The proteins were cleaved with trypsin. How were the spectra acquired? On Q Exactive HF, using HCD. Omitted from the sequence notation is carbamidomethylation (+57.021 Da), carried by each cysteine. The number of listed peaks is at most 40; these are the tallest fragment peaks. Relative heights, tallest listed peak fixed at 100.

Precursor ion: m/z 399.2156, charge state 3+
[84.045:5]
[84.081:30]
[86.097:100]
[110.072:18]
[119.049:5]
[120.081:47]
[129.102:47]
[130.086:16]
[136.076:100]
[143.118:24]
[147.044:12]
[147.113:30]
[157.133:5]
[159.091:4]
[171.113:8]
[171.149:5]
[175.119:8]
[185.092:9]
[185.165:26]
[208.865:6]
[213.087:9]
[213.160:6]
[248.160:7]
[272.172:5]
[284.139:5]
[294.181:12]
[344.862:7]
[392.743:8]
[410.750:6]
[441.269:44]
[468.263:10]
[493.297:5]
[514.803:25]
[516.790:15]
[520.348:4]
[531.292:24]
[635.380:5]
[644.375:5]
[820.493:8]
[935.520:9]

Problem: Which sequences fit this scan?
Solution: YPDGKDLLFK
Confidence: confident

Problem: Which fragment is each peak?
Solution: 86.10 is L/I immonium | 136.08 is Y immonium | 120.08 is F immonium | 129.10 is y1-H2O | 84.08 is K-NH3 immonium | 147.11 is y1 | 130.09 is y1-NH3 | 516.79 is y9^2 | 294.18 is y2 | 468.26 is y8^2 | 935.52 is y8 | 213.09 is PD internal | 185.09 is PD-CO internal | 820.49 is y7 | 344.86 is y9^3 | 410.75 is y7^2 | 635.38 is y5 | 520.35 is y4